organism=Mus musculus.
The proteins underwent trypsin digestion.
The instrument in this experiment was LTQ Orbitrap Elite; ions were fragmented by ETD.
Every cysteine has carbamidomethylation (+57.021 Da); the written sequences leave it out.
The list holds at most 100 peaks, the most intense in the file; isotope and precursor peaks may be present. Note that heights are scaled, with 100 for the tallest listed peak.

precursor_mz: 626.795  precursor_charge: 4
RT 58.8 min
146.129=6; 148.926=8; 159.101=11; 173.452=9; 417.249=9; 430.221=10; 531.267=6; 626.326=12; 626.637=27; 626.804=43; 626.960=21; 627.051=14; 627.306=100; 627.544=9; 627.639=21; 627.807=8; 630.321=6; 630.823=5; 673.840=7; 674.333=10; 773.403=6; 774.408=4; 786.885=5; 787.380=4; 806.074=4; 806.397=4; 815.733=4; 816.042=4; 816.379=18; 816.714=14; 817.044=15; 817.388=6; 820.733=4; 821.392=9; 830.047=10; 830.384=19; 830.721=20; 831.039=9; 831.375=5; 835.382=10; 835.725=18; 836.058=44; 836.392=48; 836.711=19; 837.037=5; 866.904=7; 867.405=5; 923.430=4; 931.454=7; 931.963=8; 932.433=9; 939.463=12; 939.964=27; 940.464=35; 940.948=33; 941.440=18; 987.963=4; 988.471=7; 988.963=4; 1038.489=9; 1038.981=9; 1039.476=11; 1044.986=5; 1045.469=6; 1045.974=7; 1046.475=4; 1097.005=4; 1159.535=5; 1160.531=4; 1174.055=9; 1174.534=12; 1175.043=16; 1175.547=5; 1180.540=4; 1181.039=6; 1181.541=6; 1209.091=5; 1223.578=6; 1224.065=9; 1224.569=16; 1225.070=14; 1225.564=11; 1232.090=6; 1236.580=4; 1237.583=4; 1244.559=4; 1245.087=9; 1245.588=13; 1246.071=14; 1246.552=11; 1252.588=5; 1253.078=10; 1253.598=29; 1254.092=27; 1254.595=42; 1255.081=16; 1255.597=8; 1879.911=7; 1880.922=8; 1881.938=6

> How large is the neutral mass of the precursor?
2503.151 Da; that is (m/z − 1.00728) times 4.

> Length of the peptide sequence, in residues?
22 residues in total.

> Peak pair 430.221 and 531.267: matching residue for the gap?
The distance between the peaks is 101.046, which fits the residue mass of threonine (T), 101.048.

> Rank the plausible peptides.
KSPSRPVSDCQSEPCLETDVGR - very strong, 99%

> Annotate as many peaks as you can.
146.129  c1
159.101  z1
417.249  c4
430.221  z4
531.267  z5
630.321  c11 2+
630.823  c11 2+ isotope
673.840  c12 2+
773.403  z7
774.408  z7+H
786.885  c14 2+
787.380  c14 2+ isotope
866.904  c15 2+
867.405  c15 2+ isotope
923.430  c16 2+
987.963  c17 2+
988.471  c17 2+ isotope
1038.489  c18 2+
1038.981  c18 2+ isotope
1039.476  c18 2+ 2nd isotope
1044.986  z18 2+
1159.535  z10
1160.531  z10+H
1174.055  c21 2+
1175.547  y10
1180.540  z21 2+
1181.039  z21 2+ isotope
1181.541  z21 2+ 2nd isotope
1252.588  p 2+

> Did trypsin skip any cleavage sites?
The chain stayed uncut after K1, which makes 1.

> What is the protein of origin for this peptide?
Oligophrenin-1 (Ophn1, Q99J31), residues 651 to 672.

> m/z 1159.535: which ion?
m/z 1159.535 is z10: the last 10 residues (EPCLETDVGR), charge 1+.

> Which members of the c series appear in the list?
c1, c4, c11, c12, c14, c15, c16, c17, c18 and c21.